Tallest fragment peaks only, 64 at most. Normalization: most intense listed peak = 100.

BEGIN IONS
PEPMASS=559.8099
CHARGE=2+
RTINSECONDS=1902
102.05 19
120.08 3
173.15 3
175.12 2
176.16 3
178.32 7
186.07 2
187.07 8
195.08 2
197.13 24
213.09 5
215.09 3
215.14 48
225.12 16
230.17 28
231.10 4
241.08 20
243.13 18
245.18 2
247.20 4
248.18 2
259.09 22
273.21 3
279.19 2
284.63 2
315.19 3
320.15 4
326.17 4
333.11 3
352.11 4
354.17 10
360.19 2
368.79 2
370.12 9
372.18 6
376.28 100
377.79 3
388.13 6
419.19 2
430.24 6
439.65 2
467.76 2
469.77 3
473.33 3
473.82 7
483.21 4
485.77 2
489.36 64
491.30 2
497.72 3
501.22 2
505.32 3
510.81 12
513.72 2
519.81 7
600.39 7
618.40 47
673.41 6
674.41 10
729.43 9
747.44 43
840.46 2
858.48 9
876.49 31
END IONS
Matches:
1. [+42.0106]-SEIELEK[+229.1629] [0.99]
Modifications: acetylation on the N-terminus and a TMT 6/10/11-plex tag on K7; Chemical formula: C46[13C]4H84N9[15N]O18; Error: -1.5 ppm; Residues whose order the peaks leave open: S1-E2
Assigned peaks: y1 376.28, y2 505.32, y3 618.40, y4 747.44, b2 259.09, b3 372.18, b4 501.22, y3-18 600.39, y4-18 729.43, b2-18 241.08, b3-18 354.17, b4-18 483.21, a1 102.05, a2 231.10, EI-28 internal 215.14, EI-18 internal 225.12, EI internal 243.13, cleaved tag 230.17

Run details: Sample organism: Mus musculus. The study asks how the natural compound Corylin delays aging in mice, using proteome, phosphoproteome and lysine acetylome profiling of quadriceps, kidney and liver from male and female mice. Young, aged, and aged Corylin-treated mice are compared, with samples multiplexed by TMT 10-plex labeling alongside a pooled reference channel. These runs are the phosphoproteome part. Sample details: strain: C57BL/6J; material: quadriceps muscle; extract: TiO2 phosphopeptide enrichment (acetyl-lysine flow-through); sex: female; mixed groups: young, aged, aged + Corylin, pooled reference. Digestion was done with trypsin. Which instrument? Orbitrap Fusion Lumos.